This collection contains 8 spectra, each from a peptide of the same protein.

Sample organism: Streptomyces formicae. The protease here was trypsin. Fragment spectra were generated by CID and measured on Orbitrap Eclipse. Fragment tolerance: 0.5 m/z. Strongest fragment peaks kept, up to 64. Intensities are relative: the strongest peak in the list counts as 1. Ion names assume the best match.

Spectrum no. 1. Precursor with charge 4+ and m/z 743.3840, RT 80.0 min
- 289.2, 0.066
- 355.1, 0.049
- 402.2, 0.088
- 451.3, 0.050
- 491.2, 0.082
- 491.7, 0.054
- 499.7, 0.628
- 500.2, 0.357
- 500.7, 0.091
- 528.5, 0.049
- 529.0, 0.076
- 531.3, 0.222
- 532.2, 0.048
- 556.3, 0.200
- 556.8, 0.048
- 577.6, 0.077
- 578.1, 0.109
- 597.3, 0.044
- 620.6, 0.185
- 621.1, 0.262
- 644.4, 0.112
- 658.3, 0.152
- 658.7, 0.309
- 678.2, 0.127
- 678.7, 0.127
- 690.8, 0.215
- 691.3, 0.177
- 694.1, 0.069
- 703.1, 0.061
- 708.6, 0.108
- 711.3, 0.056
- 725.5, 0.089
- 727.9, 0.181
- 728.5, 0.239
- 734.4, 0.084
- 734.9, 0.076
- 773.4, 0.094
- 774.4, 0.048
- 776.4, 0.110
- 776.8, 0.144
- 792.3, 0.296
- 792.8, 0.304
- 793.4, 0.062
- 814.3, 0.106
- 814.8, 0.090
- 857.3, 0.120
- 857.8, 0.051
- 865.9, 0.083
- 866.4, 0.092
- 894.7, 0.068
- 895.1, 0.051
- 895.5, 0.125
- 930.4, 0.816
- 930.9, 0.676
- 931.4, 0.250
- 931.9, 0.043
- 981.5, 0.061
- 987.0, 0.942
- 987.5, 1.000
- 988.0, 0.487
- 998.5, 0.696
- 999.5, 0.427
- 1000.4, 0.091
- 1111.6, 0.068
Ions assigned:
y2	289.2
y3	402.2
y7 2+	451.3
y8 2+	499.7
y4	531.3
y4 M+1	532.2
y9 2+	556.3
y10 2+	621.1
y5	644.4
b10 2+	678.7
b4	691.3
b11 2+	727.9
y6	773.4
y6 M+1	774.4
b12 2+	792.8
b13 2+	866.4
b14 2+	930.4
y8-NH3	981.5
b15 2+	987.5
y8	998.5
y8 M+1	999.5
y9	1111.6
Best hit: (tmtpro)-VASENHEQGVVEFELPQEIEINR (near certain)

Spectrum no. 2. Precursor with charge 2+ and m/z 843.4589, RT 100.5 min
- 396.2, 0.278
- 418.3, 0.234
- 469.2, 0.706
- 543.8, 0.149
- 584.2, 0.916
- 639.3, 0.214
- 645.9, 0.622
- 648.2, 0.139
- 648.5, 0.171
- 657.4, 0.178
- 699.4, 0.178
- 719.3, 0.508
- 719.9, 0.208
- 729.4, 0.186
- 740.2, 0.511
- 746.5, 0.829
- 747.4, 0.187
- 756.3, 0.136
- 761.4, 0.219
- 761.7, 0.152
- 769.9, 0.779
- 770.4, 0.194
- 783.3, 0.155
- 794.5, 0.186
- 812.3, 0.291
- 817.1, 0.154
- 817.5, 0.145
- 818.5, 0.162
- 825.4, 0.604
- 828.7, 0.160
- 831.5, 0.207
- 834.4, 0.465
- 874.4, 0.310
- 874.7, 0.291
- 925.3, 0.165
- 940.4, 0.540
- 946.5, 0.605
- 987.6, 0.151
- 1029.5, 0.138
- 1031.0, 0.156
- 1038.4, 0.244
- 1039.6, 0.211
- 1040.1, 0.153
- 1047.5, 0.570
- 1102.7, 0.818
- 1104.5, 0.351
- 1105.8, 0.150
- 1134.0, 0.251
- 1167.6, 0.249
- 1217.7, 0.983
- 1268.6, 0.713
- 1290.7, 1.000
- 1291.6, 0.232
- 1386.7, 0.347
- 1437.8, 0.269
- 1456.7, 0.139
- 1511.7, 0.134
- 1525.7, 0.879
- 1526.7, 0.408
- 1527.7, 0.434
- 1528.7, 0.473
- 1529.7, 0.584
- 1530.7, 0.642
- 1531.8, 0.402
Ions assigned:
b1	418.3
y3	469.2
y4	584.2
b3	648.5
y5	699.4
b4	761.4
y6	812.3
precursor-H2O 2+	834.4
y7	925.3
b6	987.6
y8	1038.4
b7	1102.7
y9	1167.6
b8	1217.7
y10	1268.6
b10	1511.7
Best hit: (tmtpro)-LTELLLDDMYR (near certain)

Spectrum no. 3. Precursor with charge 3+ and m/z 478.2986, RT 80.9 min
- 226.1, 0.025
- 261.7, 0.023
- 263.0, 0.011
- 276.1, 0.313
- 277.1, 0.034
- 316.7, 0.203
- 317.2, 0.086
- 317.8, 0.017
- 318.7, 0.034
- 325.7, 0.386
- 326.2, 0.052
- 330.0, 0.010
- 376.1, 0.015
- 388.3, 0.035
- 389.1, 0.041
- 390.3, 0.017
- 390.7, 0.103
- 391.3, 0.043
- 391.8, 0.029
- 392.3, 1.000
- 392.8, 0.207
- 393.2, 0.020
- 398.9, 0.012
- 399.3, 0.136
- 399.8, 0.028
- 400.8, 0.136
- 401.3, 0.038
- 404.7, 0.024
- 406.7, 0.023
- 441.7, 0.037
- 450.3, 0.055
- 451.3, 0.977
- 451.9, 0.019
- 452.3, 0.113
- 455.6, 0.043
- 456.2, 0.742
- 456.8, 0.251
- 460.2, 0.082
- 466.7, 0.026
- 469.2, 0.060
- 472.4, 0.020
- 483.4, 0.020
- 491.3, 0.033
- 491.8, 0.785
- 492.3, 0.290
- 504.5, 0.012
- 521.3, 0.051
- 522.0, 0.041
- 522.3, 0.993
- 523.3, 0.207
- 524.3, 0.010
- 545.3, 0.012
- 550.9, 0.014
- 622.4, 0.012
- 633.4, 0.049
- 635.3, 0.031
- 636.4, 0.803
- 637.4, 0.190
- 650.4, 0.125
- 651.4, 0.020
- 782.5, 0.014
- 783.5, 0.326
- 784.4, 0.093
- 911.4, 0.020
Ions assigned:
y1 2+	226.1
y2 2+	261.7
y3 2+	325.7
y4-NH3 2+ or y4-H2O 2+	390.7
b4 2+	392.3
y4 2+	399.3
y1	451.3
b5 2+ or y5 2+	456.2
b6 2+	491.8
y2	522.3
y3-NH3	633.4
b3	636.4
b3 M+1	637.4
y3	650.4
y3 M+1	651.4
b4	783.5
b4 M+1	784.4
b5	911.4
Best hit: (tmtpro)-AFLFQAK(tmtpro) (near certain)

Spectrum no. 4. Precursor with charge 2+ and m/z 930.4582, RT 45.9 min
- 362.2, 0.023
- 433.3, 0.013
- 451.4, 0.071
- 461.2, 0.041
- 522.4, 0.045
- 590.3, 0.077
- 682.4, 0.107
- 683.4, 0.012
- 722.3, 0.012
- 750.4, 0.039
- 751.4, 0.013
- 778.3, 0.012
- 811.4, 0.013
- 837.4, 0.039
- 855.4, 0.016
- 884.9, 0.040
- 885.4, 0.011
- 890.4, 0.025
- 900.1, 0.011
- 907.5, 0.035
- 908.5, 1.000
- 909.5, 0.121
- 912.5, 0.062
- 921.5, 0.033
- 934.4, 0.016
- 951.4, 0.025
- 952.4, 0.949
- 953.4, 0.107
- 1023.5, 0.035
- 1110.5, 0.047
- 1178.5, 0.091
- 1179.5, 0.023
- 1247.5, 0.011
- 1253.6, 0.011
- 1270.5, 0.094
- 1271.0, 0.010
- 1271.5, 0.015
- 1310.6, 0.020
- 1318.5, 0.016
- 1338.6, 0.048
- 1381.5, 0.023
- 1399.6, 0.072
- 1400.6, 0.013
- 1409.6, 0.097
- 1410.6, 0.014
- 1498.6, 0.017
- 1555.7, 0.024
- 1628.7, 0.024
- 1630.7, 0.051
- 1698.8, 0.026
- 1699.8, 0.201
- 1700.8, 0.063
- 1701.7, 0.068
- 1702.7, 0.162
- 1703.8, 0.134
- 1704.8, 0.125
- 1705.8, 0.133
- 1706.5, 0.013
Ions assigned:
b1	362.2
y1	451.4
b2	461.2
y2	522.4
b3	590.3
y3	682.4
y3 M+1	683.4
b4	750.4
b4 M+1	751.4
y4	811.4
b5	837.4
y5-H2O	890.4
y5	908.5
y5 M+1	909.5
precursor-H2O 2+	921.5
b6-H2O	934.4
b6	952.4
b6 M+1	953.4
y6	1023.5
y7	1110.5
b8	1178.5
b8 M+1	1179.5
y8	1270.5
b9	1338.6
y9	1399.6
y9 M+1	1400.6
b10	1409.6
b10 M+1	1410.6
Best hit: (tmtpro)-GVEC(cam)SDPEC(cam)AK(tmtpro) (near certain)

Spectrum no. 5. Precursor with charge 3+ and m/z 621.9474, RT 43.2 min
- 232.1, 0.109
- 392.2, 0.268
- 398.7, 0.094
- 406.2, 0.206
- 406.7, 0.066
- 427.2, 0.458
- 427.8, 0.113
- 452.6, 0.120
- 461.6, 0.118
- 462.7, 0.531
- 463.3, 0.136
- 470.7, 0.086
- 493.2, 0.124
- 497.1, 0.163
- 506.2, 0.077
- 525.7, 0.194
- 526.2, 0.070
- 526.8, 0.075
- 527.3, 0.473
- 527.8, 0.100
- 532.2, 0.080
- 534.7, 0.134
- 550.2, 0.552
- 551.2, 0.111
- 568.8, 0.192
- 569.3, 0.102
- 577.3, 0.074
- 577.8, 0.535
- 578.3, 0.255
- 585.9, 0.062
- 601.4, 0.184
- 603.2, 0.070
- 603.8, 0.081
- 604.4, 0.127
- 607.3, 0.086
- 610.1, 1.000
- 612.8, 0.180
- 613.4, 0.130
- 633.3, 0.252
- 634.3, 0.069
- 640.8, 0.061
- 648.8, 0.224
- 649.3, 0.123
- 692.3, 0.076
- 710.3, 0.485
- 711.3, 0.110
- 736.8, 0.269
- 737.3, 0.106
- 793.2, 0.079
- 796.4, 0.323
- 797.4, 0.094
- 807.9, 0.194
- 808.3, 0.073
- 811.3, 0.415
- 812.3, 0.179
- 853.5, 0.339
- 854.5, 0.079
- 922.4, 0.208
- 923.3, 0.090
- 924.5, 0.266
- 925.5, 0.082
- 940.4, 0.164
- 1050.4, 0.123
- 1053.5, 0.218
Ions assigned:
y2	232.1
y3	392.2
y7 2+	406.2
b5 2+	427.2
y8 2+	470.7
y4	493.2
y9 2+	506.2
b7 2+	527.3
y5-H2O	532.2
y10 2+	534.7
y5	550.2
y5 M+1	551.2
b8-H2O 2+	568.8
b8 2+	577.8
y11-H2O 2+	607.3
b3	633.3
b3 M+1	634.3
b9-H2O 2+	648.8
y6-H2O	692.3
y6	710.3
y6 M+1	711.3
b11 2+	736.8
y7-H2O	793.2
b4	796.4
b4 M+1	797.4
b12-H2O 2+	807.9
y7	811.3
y7 M+1	812.3
b5	853.5
b5 M+1	854.5
y8-H2O	922.4
y8-H2O M+1	923.3
b6	924.5
b6 M+1	925.5
y8	940.4
y10-H2O	1050.4
b7	1053.5
Best hit: (tmtpro)-VNDYGAETC(cam)GTC(cam)GR (near certain)

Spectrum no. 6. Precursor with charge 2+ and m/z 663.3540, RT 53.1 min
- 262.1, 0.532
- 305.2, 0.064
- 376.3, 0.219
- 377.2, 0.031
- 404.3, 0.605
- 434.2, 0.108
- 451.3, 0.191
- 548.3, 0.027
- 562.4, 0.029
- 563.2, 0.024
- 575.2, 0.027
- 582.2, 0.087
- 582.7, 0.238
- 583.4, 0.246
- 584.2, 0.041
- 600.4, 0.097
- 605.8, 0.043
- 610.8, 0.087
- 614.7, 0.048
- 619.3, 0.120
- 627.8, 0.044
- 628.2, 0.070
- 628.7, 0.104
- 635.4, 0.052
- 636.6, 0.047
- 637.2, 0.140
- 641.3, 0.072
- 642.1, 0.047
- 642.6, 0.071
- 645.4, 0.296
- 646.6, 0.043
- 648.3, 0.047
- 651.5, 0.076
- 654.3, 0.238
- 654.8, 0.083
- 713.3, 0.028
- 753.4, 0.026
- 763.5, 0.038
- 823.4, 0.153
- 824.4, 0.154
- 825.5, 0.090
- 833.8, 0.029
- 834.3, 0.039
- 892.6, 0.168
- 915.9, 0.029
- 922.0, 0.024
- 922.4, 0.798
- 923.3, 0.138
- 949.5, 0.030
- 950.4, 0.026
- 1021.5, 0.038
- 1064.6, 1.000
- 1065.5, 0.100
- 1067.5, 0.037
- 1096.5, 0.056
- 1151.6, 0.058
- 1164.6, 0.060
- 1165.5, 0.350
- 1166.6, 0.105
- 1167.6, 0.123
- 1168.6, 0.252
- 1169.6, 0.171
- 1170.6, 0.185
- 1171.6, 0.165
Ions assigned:
y2	262.1
a1	376.3
b1	404.3
y4	434.2
b3-NH3	583.4
b3-NH3 M+1	584.2
b3	600.4
precursor-H2O 2+	654.3
b4	763.5
b5	892.6
y8	922.4
y8 M+1	923.3
b6	949.5
b7	1064.6
b7 M+1	1065.5
b8	1151.6
Best hit: (tmtpro)-VPVYEGDSR (near certain)

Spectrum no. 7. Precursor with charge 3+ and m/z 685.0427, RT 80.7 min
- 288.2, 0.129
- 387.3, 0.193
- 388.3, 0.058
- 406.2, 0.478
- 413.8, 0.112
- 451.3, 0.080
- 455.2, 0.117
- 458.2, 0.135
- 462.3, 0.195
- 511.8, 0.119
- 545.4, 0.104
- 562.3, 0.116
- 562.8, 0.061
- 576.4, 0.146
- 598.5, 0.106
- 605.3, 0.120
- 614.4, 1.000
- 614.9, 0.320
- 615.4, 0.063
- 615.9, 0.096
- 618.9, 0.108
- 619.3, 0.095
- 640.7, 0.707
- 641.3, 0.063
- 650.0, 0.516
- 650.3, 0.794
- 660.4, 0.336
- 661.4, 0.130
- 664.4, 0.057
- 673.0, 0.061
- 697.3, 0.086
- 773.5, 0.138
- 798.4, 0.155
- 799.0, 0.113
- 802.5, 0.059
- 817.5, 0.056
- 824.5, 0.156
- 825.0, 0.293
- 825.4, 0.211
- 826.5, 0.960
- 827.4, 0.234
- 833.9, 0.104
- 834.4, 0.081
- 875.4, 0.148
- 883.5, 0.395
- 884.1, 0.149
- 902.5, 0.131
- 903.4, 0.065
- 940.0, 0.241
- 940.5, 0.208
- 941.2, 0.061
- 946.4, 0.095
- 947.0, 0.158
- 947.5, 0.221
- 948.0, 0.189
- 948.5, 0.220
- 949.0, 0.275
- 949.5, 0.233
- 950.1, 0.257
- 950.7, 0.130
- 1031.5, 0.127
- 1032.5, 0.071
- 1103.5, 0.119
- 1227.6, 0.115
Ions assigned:
y2	288.2
y3	387.3
y3 M+1	388.3
b1	406.2
y4	458.2
y5	545.4
b8 2+	576.4
y11 2+	614.4
b9 2+	640.7
y6	660.4
y6 M+1	661.4
b4 or b10 2+	697.3
y7	773.5
b12 2+ or a5	798.4
y15 2+	824.5
b5	826.5
b5 M+1	827.4
b13 2+	833.9
b14 2+	883.5
y8	902.5
y8 M+1	903.4
b15 2+	940.0
y9	1031.5
y9 M+1	1032.5
y11	1227.6
Best hit: (tmtpro)-TPPPEPVEELDSAVLR (near certain)

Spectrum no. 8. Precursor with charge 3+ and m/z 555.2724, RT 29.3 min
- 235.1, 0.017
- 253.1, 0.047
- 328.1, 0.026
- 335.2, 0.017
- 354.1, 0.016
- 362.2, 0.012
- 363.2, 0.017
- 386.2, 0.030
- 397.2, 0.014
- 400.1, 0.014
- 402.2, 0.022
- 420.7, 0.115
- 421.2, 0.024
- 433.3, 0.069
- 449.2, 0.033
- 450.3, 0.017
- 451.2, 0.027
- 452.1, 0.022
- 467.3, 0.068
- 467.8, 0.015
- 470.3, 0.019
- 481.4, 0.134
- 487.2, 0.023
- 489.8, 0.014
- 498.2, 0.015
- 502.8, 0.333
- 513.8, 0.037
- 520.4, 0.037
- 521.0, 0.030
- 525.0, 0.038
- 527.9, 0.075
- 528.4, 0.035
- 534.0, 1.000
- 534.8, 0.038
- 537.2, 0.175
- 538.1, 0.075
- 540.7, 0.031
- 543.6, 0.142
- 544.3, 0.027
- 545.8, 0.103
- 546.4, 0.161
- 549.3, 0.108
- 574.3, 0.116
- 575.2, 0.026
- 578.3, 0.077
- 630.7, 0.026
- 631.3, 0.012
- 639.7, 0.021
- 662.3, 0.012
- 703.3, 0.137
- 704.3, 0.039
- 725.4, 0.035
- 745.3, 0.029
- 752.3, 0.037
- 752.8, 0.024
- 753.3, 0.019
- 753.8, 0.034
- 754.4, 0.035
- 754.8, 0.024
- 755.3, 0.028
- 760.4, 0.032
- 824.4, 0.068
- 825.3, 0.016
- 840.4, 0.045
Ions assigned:
y3	386.2
y7 2+	420.7
b6 2+	481.4
y4	487.2
b7-H2O 2+ or b7-NH3 2+	537.2
y9 2+	543.6
b7 2+	545.8
precursor-H2O 3+	549.3
y5	574.3
y5 M+1	575.2
b3	578.3
y6	703.3
y6 M+1	704.3
b4	725.4
b11 2+	745.3
b5	824.4
b5 M+1	825.3
y7	840.4
Best hit: (tmtpro)-GTDM(ox)VHESTPNR (near certain)

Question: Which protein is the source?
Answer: Chaperone protein DnaK (KY5_6294c, A0A291QIA0).

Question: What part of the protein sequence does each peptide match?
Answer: AFLFQAK (265-271), GVECSDPECAK (393-403), VNDYGAETCGTCGR (404-417), VPVYEGDSR (481-489), VASENHEQGVVEFELPQEIEINR (490-512), GTDMVHESTPNR (534-545), TPPPEPVEELDSAVLR (550-565), LTELLLDDMYR (616-626).

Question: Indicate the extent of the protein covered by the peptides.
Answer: Covered: 103 of 713 residues = 14%.